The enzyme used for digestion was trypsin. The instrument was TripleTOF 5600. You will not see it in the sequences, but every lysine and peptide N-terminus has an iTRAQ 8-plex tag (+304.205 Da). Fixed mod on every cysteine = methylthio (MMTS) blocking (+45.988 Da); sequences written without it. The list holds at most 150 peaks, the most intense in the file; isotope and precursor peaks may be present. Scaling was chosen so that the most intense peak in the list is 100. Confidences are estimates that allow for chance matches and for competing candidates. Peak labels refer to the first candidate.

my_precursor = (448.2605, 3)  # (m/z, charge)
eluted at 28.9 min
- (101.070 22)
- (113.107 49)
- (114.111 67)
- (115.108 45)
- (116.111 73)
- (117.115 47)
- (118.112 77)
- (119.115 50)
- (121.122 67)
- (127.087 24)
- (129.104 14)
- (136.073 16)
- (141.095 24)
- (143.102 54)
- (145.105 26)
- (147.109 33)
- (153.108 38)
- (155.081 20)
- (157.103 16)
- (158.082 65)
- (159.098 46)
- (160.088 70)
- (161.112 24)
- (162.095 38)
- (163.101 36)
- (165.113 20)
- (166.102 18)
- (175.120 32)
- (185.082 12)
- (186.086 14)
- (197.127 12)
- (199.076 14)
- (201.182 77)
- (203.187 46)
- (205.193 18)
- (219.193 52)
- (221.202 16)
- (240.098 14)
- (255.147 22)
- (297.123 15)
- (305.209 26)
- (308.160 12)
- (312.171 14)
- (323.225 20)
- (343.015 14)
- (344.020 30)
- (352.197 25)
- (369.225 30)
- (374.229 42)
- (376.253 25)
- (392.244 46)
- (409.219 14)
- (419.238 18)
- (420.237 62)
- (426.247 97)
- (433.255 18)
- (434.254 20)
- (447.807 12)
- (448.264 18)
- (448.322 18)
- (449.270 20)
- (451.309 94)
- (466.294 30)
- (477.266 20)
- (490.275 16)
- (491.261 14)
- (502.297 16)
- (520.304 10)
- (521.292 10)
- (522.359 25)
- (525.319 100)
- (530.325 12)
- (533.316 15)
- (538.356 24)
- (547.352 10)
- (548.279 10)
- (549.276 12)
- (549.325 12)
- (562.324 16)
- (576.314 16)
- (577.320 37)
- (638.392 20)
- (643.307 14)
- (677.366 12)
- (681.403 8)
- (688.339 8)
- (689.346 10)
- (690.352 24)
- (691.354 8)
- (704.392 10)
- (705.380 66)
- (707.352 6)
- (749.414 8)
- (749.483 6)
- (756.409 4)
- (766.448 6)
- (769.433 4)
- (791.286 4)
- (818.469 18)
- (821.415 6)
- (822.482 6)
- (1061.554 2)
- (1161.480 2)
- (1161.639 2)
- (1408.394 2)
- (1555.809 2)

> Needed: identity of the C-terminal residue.
Residue: arginine (R).

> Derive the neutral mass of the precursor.
1341.760 Da; that is (m/z − 1.00728) times 3.

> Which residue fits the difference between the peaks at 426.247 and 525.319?
Spacing 99.072 -> valine (V), residue mass 99.068.

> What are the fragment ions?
[(525.32, "y5"), (426.25, "y4"), (118.11, "reporter"), (116.11, "reporter"), (121.12, "reporter"), (114.11, "reporter"), (705.38, "b4"), (119.12, "reporter"), (113.11, "reporter"), (117.12, "reporter"), (392.24, "b1"), (115.11, "reporter"), (577.32, "b3"), (175.12, "y1"), (369.23, "y3"), (352.20, "y3-NH3"), (101.07, "Q immonium"), (255.15, "y2-NH3"), (638.39, "y6"), (448.26, "prec+++"), (818.47, "b5"), (409.22, "y4-NH3"), (549.33, "a3"), (766.45, "y7")]

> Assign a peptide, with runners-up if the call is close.
SGQQIVGPPR
Posterior probability: 95%

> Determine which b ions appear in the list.
b1, b3, b4 and b5.

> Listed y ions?
y1, y3, y4, y5, y6 and y7.

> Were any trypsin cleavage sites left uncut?
No, none.

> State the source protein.
NSFL1 cofactor p47 (NSFL1C, Q9UNZ2), residues 102 to 111.